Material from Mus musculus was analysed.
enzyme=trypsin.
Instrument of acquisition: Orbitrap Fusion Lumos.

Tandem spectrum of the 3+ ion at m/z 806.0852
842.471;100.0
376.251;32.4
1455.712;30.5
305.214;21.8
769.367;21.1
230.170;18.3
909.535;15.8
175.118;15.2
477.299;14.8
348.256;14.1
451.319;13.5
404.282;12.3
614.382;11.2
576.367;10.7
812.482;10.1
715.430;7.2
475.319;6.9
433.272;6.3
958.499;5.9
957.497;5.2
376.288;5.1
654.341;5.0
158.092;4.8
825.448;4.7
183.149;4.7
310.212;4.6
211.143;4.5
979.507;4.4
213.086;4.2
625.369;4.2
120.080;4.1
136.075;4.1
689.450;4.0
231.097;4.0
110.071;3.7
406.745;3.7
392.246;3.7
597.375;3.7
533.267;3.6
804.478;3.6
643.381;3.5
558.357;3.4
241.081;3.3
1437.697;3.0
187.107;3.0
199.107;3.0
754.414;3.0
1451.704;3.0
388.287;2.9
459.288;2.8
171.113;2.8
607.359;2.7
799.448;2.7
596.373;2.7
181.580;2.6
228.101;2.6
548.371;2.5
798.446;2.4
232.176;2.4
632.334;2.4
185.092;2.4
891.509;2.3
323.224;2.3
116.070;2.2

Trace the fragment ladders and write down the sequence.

The uncharged mass of the precursor at m/z 806.0852 (3+) is 2415.234 Da.

y series, C-terminal residue first, counted from water plus a proton (19.018):
y1 451.319: +432.301 = K(+304.21)
y2 614.382: +163.063 = Y
y3 715.430: +101.048 = T
y4 812.482: +97.052 = P
y5 909.535: +97.053 = P
Taking the last y ion from MH+ leaves 1506.71 = an unassigned stretch

b series (read from the N-terminus; start 1.007, a proton):
b1 404.282: +403.275 = V with the terminal +304.21
b2 475.319: +71.037 = A
b3 576.367: +101.048 = T
b4 689.450: +113.083 = L/I
b5 804.478: +115.028 = tentatively D
b6 891.509: +87.031 = S

The complement of y 909.535 lies 616.20 from b 891.509: an unassigned stretch

Together the steps give (tmtpro)-VATL{115.028}S{616.20}PPTYK(tmtpro), with each open stretch written as its mass. L is written for L/I.

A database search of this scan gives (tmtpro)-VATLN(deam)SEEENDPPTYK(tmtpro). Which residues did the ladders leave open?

115.028 = N(deam) (calculated 115.027)
616.20 = EEEND (calculated 616.198)
The whole peptide comes to 2415.230 Da, against 2415.234 measured.

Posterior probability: 0.98
Interpreted peaks:
m/z 305.214: tag ion
m/z 909.535: y5
m/z 451.319: y1
m/z 404.282: b1
m/z 614.382: y2
m/z 576.367: b3
m/z 812.482: y4
m/z 715.430: y3
m/z 475.319: b2
m/z 376.288: a1
m/z 136.075: imm. Y
m/z 689.450: b4
m/z 406.745: y4²⁺
m/z 804.478: b5
m/z 558.357: b3-H2O
m/z 596.373: y2-H2O
m/z 548.371: a3
m/z 891.509: b6